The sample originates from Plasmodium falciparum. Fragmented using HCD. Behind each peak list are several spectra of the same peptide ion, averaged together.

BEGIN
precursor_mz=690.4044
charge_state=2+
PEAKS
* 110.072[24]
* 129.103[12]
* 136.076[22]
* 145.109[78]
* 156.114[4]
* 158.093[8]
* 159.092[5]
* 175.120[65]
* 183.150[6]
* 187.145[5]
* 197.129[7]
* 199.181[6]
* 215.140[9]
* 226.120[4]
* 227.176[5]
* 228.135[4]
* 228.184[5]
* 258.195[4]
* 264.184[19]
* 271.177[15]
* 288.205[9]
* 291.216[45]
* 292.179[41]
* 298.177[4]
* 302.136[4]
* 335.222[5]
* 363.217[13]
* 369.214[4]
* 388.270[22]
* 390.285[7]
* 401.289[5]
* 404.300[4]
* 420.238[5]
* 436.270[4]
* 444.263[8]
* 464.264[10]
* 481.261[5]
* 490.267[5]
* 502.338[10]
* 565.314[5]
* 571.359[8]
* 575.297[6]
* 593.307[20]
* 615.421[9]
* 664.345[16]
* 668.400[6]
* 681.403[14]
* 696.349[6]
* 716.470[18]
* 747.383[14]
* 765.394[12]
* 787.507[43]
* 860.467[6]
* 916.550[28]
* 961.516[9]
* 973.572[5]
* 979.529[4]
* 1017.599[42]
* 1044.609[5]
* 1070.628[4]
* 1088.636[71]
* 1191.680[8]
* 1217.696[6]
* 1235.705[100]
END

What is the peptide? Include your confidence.
(itraq4)-FATEATITILR
How sure: high
Other candidates: none

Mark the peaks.
ion	m/z
y1	175.120
y2	288.205
y3	401.289
y4	502.338
y5	615.421
y6	716.470
y7	787.507
y8	916.550
y9	1017.599
y10	1088.636
b1	292.179
b2	363.217
b3	464.264
b4	593.307
b5	664.345
b6	765.394
b8	979.529
y1-NH3	158.093
y2-NH3	271.177
y10-H2O	1070.628
b4-H2O	575.297
b6-H2O	747.383
b7-H2O	860.467
b8-H2O	961.516
a1	264.184
a2	335.222
a3	436.270
a4	565.314
prec-H2O 2+	681.403
int TI-CO	187.145
int TI-H2O	197.129
int IL-CO	199.181
int TI	215.140
int IL	227.176
int ATE	302.136
whole tag	145.109

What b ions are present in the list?
b1, b2, b3, b4, b5, b6 and b8.